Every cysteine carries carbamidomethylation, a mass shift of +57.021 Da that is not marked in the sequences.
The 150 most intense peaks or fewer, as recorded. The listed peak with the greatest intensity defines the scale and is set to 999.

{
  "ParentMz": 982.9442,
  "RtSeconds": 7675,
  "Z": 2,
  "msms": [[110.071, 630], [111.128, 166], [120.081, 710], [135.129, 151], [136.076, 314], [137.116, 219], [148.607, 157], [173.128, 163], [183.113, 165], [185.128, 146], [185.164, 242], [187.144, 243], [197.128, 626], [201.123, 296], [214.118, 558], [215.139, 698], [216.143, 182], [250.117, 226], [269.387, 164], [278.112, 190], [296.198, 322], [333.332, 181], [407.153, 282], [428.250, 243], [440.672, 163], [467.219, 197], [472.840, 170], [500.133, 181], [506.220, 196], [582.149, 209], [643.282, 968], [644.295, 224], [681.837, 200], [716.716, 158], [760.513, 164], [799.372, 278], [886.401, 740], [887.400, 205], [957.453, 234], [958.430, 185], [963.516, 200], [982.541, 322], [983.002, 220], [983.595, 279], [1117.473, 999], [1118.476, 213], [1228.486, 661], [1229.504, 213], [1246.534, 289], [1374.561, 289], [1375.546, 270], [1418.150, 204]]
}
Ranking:
1. LTVNYEQCASGVHGPEGF (confidence 99%)
Theoretical neutral mass: 1963.8734 Da; Mass error: +0.2 ppm; Matched intensity: 61%; Backbone bonds with an ion: 8 of 17; Protein's organism: Homo sapiens; Precursor neutral mass: 1963.874 Da
Marked peaks: Imm-H = 110.07; Imm-F = 120.08; Imm-Y = 136.08; internal TV-CO = 173.13; internal TV-H2O = 183.11; a2 = 187.14; b2-H2O = 197.13; internal TV = 201.12; internal VN = 214.12; b2 = 215.14; b2 iso1 = 216.14; internal NY-CO = 250.12; internal NY = 278.11; b3-H2O = 296.20; internal NYE = 407.15; b4 = 428.25; y5 = 506.22; y6 = 643.28; y8 = 799.37; y9 = 886.40; y9 iso1 = 887.40; y11 = 1117.47; y11 iso1 = 1118.48; y13 = 1374.56

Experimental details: Sample from Homo sapiens. Sample conditions: material: formalin-fixed paraffin-embedded tumor tissue; clinical group: diffuse large B-cell lymphoma; mixed: patient tumor and super-SILAC cell line standard; extract: tryptic peptides, strong anion exchange fractionation. Fragment ions were generated by HCD.